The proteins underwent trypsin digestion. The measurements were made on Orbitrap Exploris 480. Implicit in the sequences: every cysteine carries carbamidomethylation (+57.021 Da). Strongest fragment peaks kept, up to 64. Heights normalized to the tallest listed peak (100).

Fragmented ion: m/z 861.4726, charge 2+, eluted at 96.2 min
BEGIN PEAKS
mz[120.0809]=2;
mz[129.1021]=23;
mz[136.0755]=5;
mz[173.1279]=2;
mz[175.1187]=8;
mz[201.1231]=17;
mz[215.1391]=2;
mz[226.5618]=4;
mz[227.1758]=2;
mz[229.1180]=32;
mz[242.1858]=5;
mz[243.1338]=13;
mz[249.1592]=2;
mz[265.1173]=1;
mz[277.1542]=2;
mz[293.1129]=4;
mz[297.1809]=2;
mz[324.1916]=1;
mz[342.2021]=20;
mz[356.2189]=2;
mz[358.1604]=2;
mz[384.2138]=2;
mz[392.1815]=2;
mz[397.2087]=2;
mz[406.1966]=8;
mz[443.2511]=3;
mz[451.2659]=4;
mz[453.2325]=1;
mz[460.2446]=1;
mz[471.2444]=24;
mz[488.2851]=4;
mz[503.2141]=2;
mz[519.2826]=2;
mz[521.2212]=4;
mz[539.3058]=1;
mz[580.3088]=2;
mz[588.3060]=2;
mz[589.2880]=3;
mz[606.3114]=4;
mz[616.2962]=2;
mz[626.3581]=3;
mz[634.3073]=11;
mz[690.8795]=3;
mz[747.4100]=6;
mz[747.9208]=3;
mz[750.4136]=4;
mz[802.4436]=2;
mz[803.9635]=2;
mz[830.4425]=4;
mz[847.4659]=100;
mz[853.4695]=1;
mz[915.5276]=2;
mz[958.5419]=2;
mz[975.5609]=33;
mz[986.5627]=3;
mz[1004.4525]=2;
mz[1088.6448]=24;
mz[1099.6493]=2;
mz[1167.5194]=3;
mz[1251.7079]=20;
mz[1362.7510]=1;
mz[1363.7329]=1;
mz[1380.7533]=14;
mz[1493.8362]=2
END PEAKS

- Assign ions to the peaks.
  - y7, 847.4659
- y8, 975.5609
- b2, 229.1180
- y9, 1088.6448
- b4, 471.2444
- b3, 342.2021
- y10, 1251.7079
- a2, 201.1231
- y11, 1380.7533
- internal LE, 243.1338
- b5, 634.3073
- internal LEY, 406.1966
- y1, 175.1187
- imm(Y), 136.0755
- internal LK, 242.1858
- y6, 750.4136
- y3, 451.2659
- y7-NH3, 830.4425
- internal EY, 293.1129
- a5, 606.3114
- y8^2+, 488.2851
- y10^2+, 626.3581
- a4, 443.2511
- y11^2+, 690.8795
- y12, 1493.8362
- y8-NH3, 958.5419
- internal YL-CO, 249.1592
- y4, 580.3088
- internal LE-CO, 215.1391
- b5-H2O, 616.2962
- internal LL, 227.1758
- y13^2+, 803.9635
- internal YL, 277.1542
- internal LLE, 356.2189
- internal PGIE, 397.2087
- internal LLEY, 519.2826
- b3-H2O, 324.1916
- y11-NH3, 1363.7329
- y11-H2O, 1362.7510
- b4-H2O, 453.2325
- internal EY-CO, 265.1173

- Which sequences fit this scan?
  DLLEYLKPGIELYR [fairly high]

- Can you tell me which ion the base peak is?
  m/z 847.4659 corresponds to y7, i.e. the last 7 residues (PGIELYR), charge 1+.

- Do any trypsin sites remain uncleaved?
  No missed cleavages.

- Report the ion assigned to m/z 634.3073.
  What appears at m/z 634.3073 is b5, namely the first 5 residues (DLLEY), charge 1+.